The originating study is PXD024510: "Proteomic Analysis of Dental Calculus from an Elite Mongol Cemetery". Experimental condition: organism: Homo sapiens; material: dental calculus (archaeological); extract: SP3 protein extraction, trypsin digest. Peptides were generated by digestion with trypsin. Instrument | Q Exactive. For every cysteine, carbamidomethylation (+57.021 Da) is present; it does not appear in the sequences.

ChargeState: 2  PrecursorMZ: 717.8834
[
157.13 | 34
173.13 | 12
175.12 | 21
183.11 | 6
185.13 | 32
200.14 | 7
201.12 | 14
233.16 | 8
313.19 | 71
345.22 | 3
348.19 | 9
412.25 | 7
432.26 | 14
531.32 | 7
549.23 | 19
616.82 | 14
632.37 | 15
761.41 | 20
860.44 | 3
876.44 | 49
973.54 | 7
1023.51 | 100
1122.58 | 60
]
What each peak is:
175.12 → y1 +R
345.22 → y3 +AV
432.26 → y4 +S
531.32 → y5 +V
632.37 → y6 +T
761.41 → y7 +E
876.44 → y8 +D
1023.51 → y9 +F
1122.58 → y10 +V
185.13 → b2 +AL
313.19 → b3 +Q
412.25 → b4 +V
616.82 → y11-18^2
157.13 → a2
173.13 → internal TV-28
183.11 → internal TV-18
201.12 → internal TV
Interpretation: ALQVFDETVSAVR
Confidence: 99%
Elemental formula: C63H103N17O21
Monoisotopic mass: 1433.7514 Da
Matched intensity: 90%
Bond coverage: 10 of 12